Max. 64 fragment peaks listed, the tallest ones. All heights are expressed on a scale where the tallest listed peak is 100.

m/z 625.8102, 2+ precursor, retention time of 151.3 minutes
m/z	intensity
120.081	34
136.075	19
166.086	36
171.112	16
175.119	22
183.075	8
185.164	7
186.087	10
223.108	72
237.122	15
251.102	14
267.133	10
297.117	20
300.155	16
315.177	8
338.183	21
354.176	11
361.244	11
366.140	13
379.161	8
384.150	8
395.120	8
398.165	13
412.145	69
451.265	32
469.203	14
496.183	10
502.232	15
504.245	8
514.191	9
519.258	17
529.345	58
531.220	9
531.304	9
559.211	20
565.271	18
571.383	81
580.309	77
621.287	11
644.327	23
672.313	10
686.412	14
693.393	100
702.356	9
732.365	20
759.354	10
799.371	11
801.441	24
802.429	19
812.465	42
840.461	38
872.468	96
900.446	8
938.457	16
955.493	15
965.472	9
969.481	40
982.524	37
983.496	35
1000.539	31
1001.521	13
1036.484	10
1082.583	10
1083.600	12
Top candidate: VAEFGIDPANAF [0.90]
Error: +6.3 ppm
Cleavages seen: 7 of 11
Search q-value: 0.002
Observed mass: 1249.606 Da
Order not shown by the fragments: V1-A2, F4-G5, I6-D7, P8-A9
Explained peaks: 120.081 imm(F); 166.086 y_1; 171.112 b_2; 237.122 y_2; 300.155 b_3; 502.232 y_5-NH3; 504.245 b_5; 519.258 y_5; 900.446 b_9

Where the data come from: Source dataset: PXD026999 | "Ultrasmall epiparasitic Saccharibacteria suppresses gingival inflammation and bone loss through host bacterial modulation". Species of origin: Schaalia odontolytica. Sample conditions: material: cell wall; medium: brain heart infusion (BHI) broth; time: 24 h growth; extract: mutanolysin-released cell wall proteins. The proteins had been digested by trypsin. The instrument was Orbitrap Fusion.